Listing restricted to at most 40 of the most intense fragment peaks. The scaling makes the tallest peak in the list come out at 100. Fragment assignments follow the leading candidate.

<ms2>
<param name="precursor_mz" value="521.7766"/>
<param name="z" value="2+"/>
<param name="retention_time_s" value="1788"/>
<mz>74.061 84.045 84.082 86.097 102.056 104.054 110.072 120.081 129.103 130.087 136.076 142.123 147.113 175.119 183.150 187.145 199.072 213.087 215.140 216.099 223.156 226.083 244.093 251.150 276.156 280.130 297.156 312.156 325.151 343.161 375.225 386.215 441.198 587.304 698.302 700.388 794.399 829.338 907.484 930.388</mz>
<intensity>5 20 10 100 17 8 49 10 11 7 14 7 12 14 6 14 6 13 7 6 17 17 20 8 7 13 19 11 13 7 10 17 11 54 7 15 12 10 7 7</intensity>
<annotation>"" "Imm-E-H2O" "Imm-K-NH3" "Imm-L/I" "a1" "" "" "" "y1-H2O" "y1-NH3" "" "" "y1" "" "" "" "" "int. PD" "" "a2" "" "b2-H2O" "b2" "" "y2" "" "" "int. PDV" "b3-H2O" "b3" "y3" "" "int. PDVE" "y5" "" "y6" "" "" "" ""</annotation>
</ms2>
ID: ENVLPDVEK - secure
Modified residues: none | Theoretical neutral mass: 1041.5342 Da | Mass error: +4.2 ppm | Explained intensity: 58% | Backbone bonds with an ion: 6 of 8 | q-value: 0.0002 | Order not fixed by the main ion series: E1-N2, P5-D6

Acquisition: The enzyme used for digestion was trypsin. Fragmentation was done with HCD.